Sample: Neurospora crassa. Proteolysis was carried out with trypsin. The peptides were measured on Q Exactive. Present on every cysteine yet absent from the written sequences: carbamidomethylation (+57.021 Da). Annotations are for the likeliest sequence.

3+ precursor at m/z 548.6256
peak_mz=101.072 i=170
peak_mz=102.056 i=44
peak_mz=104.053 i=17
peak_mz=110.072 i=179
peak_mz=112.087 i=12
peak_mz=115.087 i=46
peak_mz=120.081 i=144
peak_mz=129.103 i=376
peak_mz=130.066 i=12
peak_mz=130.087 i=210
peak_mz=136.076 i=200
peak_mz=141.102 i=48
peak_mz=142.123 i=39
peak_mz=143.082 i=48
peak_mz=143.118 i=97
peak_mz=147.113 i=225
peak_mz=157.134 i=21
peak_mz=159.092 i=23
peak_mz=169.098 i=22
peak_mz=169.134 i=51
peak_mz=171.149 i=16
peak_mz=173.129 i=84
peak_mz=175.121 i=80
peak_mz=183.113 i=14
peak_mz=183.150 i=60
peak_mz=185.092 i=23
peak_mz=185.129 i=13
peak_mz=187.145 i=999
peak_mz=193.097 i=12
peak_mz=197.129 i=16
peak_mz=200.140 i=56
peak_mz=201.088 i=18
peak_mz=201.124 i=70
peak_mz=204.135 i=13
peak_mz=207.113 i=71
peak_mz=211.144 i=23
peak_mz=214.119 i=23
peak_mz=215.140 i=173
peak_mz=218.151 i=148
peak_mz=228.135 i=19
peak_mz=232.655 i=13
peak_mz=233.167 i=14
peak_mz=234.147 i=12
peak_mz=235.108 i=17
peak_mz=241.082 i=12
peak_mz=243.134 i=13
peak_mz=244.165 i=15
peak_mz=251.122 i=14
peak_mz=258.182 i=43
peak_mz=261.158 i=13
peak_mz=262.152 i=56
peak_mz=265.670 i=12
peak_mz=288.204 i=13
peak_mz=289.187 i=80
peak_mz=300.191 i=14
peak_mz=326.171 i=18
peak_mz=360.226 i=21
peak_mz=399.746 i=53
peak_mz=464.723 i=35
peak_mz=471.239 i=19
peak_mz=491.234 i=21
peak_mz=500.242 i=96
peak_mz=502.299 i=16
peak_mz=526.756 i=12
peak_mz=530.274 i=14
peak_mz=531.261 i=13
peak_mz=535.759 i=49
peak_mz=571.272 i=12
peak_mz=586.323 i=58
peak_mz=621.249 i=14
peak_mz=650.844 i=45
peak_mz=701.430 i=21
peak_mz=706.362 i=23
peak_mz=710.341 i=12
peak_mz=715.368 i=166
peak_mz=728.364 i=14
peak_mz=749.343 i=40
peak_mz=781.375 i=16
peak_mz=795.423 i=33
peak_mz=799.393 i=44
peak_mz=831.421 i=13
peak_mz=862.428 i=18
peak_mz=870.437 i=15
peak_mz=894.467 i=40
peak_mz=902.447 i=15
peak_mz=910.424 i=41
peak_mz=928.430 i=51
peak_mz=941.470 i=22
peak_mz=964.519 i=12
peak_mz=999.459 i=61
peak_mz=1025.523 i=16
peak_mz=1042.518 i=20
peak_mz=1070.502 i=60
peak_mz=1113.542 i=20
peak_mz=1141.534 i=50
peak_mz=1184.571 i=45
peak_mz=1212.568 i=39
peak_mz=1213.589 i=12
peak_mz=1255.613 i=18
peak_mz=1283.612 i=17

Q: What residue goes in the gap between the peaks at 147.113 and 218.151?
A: Measured gap 71.038 versus residue mass 71.037: a match to alanine (A).

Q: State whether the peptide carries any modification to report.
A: No, none to report.

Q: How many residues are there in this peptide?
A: The peptide is 16 residues long.

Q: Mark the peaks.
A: 187.145 = a2 | 129.103 = y1-H2O | 147.113 = y1 | 130.087 = y1-NH3 | 215.140 = b2 | 715.368 = y14++ | 218.151 = y2 | 289.187 = y3 | 201.124 = y2-NH3 | 586.323 = y12++ | 200.140 = y2-H2O | 143.082 = internal AA | 115.087 = internal AA-CO | 650.844 = y13++ | 102.056 = immonium E | 795.423 = b7-H2O | 214.119 = internal AAA | 706.362 = y14-H2O++ | 360.226 = y4 | 326.171 = b3-H2O | 201.088 = internal AE | 502.299 = y6 | 197.129 = b2-H2O | 902.447 = y10 | 831.421 = y9 | 243.134 = internal LE | 112.087 = immonium R-NH3 | 1213.589 = b11

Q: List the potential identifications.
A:
  TLEEIRAEAEAAAAAK, almost certain, 99%